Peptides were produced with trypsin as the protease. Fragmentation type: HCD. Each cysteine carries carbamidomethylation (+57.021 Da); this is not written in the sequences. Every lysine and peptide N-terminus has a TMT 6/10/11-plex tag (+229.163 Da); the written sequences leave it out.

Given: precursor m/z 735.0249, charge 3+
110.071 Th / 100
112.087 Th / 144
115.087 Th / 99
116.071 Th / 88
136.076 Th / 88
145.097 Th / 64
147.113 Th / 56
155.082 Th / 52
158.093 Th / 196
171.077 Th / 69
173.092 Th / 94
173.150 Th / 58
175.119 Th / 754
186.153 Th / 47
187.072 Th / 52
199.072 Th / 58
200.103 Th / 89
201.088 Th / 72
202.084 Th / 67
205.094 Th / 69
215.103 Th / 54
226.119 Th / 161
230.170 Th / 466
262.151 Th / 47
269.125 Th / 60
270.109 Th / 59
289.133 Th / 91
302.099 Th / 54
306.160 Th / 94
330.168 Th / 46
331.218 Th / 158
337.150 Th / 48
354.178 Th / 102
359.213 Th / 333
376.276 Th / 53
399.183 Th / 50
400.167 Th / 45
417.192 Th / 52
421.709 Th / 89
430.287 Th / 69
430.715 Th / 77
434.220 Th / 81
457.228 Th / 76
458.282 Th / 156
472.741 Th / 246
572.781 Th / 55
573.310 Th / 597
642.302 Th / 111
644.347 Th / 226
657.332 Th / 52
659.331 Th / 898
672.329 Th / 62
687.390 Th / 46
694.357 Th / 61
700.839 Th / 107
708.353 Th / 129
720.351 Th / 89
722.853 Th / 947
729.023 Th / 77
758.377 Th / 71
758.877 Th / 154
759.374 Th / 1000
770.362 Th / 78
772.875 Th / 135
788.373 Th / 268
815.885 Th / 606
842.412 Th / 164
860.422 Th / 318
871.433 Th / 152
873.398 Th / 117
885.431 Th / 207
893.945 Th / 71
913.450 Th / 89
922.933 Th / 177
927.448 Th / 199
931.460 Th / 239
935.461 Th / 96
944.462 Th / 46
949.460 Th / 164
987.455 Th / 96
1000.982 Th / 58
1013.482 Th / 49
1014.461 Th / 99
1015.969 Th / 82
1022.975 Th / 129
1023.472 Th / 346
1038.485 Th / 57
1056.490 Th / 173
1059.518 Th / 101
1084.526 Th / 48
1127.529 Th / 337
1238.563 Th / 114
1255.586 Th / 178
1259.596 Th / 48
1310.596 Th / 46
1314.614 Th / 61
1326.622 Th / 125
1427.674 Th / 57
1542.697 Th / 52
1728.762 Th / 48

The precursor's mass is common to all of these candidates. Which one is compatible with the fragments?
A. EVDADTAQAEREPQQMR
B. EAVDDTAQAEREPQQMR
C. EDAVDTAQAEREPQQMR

Candidate A: EVDADTAQAEREPQQMR. Matched fragment ions of the b and y series: 26 for A, 23 for B and 23 for C.

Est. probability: 99%
Labelled peaks: b(5) 759.374; y(12)++ 722.853; y(5) 659.331; y(1) 175.119; y(14)++ 815.885; b(3) 573.310; cleaved tag 230.170; y(9)-NH3 1127.529; b(1) 359.213; b(6) 860.422; y(6) 788.373; y(7)++ 472.741; b(7) 931.460; b(4) 644.347; b(14)++ 885.431; y(7)-NH3 927.448; y(1)-NH3 158.093; y(10)-NH3 1255.586; y(16)++ 922.933; y(8)-NH3 1056.490; b(15)++ 949.460; b(6)-H2O 842.412; internal PQ 226.119; a(1) 331.218; b(2) 458.282; imm R-NH3 112.087; b(12)++ 772.875; b(11)++ 708.353; y(11)-NH3 1326.622; y(15)++ 873.398; y(5)-NH3 642.302; internal PQQ 354.178; b(8) 1059.518; internal TA 173.092; y(2) 306.160; y(2)-NH3 289.133; internal AQ 200.103; b(7)-H2O 913.450; y(3) 434.220; y(6)-H2O 770.362; prec-H2O+++ 729.023; internal AE 201.088; a(2) 430.287; internal TA-CO 145.097; y(11)++ 672.329; y(12)-NH3 1427.674; y(9)++ 572.781; internal VD 215.103; internal DAD 302.099; y(13)-NH3 1542.697; y(3)-NH3 417.192; internal TA-H2O 155.082; internal DA 187.072; b(10) 1259.596; y(15)-NH3 1728.762; y(5)++ 330.168